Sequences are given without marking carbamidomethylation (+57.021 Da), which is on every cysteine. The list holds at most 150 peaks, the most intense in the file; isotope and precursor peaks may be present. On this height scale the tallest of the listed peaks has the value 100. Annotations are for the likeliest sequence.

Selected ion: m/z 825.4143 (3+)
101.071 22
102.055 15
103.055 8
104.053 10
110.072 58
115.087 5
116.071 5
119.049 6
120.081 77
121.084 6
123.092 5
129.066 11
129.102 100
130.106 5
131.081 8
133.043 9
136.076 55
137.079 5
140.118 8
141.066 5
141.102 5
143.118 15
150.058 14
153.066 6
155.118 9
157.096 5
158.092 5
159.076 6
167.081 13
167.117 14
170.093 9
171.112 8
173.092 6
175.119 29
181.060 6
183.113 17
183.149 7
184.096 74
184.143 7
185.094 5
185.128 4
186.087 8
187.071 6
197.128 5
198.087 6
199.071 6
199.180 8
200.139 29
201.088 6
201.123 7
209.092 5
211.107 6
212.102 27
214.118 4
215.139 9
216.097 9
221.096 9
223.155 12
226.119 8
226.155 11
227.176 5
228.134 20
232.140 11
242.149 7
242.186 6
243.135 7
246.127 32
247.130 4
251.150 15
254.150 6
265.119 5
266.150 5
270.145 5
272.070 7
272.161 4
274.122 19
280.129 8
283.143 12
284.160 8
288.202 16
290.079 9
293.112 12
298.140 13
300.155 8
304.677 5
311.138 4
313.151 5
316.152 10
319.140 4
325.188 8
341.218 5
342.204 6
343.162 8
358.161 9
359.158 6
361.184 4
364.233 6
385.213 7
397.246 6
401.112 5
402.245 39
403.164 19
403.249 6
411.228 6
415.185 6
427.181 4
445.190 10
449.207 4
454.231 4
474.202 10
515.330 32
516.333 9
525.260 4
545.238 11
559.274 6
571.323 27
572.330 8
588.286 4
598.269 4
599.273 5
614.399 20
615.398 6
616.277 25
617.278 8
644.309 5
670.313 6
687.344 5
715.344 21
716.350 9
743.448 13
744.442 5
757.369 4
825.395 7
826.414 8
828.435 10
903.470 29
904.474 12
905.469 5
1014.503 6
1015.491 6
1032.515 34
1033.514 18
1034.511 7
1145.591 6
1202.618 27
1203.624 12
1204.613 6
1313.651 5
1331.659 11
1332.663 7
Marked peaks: 102.06 imm(E), 133.04 a1, 158.09 y1-NH3, 175.12 y1, 214.12 internal AAA, 242.15 internal AAV, 246.13 a2, 247.13 a2 isotope, 274.12 b2, 288.20 y2, 300.16 internal EGI, 341.22 internal INL, 342.20 internal EVI, 343.16 internal EAAA, 402.25 y3, 403.16 b3, 403.25 y3 isotope, 415.19 internal K(+100.02)EG, 427.18 internal SK(+100.02)E-H2O, 445.19 internal SK(+100.02)E, 474.20 b4, 515.33 y4, 516.33 y4 isotope, 545.24 b5, 598.27 b6-H2O, 614.40 y5, 615.40 y5 isotope, 616.28 b6, 617.28 b6 isotope, 687.34 a7, 715.34 b7, 716.35 b7 isotope, 828.44 b8, 903.47 y7, 904.47 y7 isotope, 905.47 y7 2nd isotope, 1014.50 y8-H2O, 1015.49 y8-NH3, 1032.52 y8, 1033.51 y8 isotope, 1034.51 y8 2nd isotope, 1145.59 y9, 1202.62 y10, 1203.62 y10 isotope, 1313.65 y11-H2O, 1331.66 y11, 1332.66 y11 isotope
Leading candidate: CLEAAAVLSK(+100.02)EGIECEVINLR
P(correct): 90%
Calculated mass: 2473.2193 Da
Precursor error: +0.7 ppm
Backbone bonds with an ion: 17 of 20
Source protein: Pyruvate dehydrogenase E1 component subunit beta, mitochondrial (Pdhb, Q9D051)
Position in protein: 249-269
Taxon: Mus musculus
Order taken from the database: C1-L2, S9-K10, C15-E16

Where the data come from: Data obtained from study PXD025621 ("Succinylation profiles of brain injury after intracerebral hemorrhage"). The sample under study is from Mus musculus. Conditions of this sample: strain: C57BL/6; material: brain tissue; treatment: sham (saline injection); time: 3 days after surgery; extract: succinyllysine-enriched peptides. The digest was prepared with trypsin. MS instrument: Q Exactive HF | fragmentation: HCD.